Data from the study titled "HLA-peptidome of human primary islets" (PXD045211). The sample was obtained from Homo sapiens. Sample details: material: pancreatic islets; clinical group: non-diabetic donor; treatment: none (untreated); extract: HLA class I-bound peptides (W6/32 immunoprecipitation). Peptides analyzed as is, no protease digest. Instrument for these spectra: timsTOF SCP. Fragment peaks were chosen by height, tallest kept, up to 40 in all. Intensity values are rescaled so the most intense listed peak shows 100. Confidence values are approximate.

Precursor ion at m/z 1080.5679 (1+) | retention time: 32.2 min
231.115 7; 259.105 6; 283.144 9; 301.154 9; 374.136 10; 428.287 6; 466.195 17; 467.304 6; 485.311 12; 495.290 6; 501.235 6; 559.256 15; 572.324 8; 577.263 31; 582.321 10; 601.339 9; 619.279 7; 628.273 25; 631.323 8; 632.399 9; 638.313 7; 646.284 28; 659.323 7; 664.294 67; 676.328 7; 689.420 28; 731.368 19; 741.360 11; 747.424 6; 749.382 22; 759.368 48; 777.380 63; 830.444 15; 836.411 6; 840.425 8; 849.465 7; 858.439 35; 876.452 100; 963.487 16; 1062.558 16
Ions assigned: 876.452 is b8, 664.294 is b6, 777.380 is b7, 759.368 is b7-H2O, 858.439 is b8-H2O, 577.263 is b5, 689.420 is y7, 646.284 is b6-H2O, 749.382 is a7, 1062.558 is prec-H2O, 963.487 is b9, 559.256 is b5-H2O, 301.154 is int. DGK, 632.399 is y6, 428.287 is int. KSLV
Possible sequences:
  EFDGKSLVSV [firm, 99%]
Molecular formula: C48H77N11O17 | Precursor mass error: +9.9 ppm | Intensity explained: 68% | Bond coverage: 7 of 9 | Neutral mass: 1079.561 Da